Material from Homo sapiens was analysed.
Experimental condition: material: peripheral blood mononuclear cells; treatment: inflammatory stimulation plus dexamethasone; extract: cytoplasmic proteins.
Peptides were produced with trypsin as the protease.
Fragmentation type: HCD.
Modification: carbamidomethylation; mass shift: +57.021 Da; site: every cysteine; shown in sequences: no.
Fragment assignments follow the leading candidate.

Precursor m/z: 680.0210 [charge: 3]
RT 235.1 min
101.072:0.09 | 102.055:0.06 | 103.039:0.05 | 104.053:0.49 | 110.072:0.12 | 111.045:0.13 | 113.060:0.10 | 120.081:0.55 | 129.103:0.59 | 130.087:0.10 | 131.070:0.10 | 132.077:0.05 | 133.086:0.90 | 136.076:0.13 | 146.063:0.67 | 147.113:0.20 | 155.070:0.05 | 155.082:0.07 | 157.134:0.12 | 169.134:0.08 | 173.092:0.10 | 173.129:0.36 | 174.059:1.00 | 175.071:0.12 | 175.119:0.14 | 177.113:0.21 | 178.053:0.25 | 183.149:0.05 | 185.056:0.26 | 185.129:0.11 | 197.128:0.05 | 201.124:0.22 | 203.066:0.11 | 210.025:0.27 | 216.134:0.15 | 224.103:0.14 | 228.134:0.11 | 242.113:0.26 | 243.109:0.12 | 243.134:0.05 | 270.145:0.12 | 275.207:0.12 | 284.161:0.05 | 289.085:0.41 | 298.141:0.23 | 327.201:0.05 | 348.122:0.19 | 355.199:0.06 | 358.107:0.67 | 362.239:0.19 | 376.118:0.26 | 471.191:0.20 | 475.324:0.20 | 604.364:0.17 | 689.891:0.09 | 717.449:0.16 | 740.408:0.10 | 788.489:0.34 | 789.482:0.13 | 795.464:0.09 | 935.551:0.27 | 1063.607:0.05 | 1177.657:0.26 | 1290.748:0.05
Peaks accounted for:
147.113: y1
275.207: y2
362.239: y3
475.324: y4
604.364: y5
717.449: y6
788.489: y7
935.551: y8
1063.607: y9
1177.657: y10
1290.748: y11
174.059: b1
289.085: b2
376.118: b3
129.103: y1-H2O
130.087: y1-NH3
358.107: b3-H2O
471.191: b4-H2O
146.063: a1
348.122: a3
155.082: int(AT-H2O)
157.134: int(LA-CO)
173.092: int(AT)
173.129: int(SL-CO)
175.071: int(DS-CO)
185.056: int(DS-H2O)
185.129: int(LA)
201.124: int(SL)
203.066: int(DS)
216.134: int(SK)
228.134: int(IN)
243.109: int(NQ)
243.134: int(LE)
101.072: imm. Q
102.055: imm. E
104.053: imm. M
120.081: imm. F
Candidate: (ac)-MDSLATSINQFALELSKK 0.99
Explained intensity: 70% | Cleavages seen: 14 of 17 | Source protein: Serpin B10 (SERPINB10, P48595) | Residues: 1-18 | Organism: Homo sapiens | Precursor neutral mass: 2037.041 Da | Order not fixed by the main ion series: L4-S7